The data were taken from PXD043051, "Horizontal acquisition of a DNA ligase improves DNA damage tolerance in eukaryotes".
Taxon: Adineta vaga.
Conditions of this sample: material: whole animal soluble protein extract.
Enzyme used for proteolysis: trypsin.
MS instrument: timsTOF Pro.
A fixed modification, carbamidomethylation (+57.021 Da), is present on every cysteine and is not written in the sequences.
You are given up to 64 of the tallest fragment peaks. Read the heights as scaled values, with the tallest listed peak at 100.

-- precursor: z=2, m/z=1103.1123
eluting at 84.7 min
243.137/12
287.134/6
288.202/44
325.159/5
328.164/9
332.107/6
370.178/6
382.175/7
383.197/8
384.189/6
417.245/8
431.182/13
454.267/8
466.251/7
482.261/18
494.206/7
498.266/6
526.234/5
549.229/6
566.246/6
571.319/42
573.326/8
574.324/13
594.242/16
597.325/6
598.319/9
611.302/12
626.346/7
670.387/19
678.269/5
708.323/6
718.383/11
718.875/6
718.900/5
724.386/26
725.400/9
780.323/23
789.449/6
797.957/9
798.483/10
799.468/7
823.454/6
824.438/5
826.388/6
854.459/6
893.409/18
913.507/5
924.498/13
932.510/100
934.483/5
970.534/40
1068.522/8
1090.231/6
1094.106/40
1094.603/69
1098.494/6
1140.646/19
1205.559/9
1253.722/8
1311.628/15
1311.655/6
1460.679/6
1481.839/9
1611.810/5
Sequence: no confident match